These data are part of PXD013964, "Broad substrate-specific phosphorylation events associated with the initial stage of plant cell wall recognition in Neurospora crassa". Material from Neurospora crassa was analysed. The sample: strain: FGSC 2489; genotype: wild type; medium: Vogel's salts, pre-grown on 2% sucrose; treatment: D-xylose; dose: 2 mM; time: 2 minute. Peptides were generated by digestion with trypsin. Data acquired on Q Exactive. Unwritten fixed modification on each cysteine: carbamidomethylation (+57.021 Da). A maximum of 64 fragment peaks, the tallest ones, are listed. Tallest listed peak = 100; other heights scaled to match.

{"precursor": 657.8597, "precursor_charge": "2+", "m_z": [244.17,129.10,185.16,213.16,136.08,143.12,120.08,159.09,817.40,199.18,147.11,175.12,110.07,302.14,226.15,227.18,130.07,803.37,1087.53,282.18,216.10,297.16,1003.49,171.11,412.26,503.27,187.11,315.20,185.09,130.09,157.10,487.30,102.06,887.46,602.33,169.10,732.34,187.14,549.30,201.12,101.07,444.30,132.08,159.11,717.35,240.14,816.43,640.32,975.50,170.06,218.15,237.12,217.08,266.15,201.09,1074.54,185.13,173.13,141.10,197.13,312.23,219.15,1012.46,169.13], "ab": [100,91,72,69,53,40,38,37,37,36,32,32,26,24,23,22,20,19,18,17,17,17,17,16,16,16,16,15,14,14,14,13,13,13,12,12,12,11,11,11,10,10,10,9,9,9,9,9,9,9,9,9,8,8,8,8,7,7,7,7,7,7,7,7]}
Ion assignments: y2 244.17 | y1-H2O 129.10 | a2 185.16 | b2 213.16 | y1 147.11 | y2-H2O 226.15 | y8 803.37 | y10 1003.49 | y5 503.27 | y3 315.20 | y1-NH3 130.09 | y7 732.34 | b3 312.23
Match: VLVSLANDGMAPK - 99%
Molecular formula: C57H99N15O18S | Mass error: +2.7 ppm | Backbone bonds with an ion: 8 of 12 | Order taken from the database: V1-L2, S4-L5, N7-D8, G9-M10